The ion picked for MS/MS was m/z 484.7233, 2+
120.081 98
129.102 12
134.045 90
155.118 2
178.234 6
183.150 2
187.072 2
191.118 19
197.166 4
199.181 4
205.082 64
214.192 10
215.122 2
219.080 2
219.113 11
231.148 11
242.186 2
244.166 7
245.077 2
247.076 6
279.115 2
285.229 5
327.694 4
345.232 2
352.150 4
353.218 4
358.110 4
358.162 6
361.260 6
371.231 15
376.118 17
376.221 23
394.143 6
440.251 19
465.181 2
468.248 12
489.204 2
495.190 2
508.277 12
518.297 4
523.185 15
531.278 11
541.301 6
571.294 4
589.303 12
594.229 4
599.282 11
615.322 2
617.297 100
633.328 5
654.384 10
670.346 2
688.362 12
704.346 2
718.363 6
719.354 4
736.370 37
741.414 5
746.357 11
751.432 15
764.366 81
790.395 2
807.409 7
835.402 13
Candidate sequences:
1. KIEDMFAD [very high, 99%]
Chemical formula: C42H65N9O15S; Error: -0.0 ppm; Cleavages seen: 5 of 7; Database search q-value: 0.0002; Precursor neutral mass: 967.432 Da; Residues whose order the peaks leave open: K1-I2, D4-M5
Interpreted peaks: 120.081 imm F | 134.045 y1 | 187.072 y2-18 | 191.118 FA-28 internal | 205.082 y2 | 214.192 a2 | 219.080 DM-28 internal | 219.113 FA internal | 242.186 b2 | 245.077 ED internal | 247.076 DM internal | 279.115 MF internal | 352.150 y3 | 353.218 b3-18 | 358.110 EDM-18 internal | 358.162 IED internal | 371.231 b3 | 376.118 EDM internal | 394.143 DMF internal | 465.181 y4-18 | 468.248 b4-18 | 489.204 IEDM internal | 523.185 EDMF internal | 589.303 a5 | 599.282 b5-18 | 617.297 b5 | 736.370 a6 | 746.357 b6-18 | 764.366 b6 | 807.409 a7 | 835.402 b7

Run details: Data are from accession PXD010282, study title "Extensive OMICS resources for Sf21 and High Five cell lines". Species in the dataset: Spodoptera frugiperda and Trichoplusia ni. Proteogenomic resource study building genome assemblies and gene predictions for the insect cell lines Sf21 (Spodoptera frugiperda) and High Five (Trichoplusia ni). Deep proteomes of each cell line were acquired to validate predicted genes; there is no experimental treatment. Conditions of this sample: strain: High Five; material: cells; extract: tryptic peptides, high pH reversed-phase prefractionated; method: MaxQuant Andromeda peak list, HCD FTMS. The digestion used trypsin. Processing: isotope clusters collapsed and converted to charge 1; other peaks left as measured.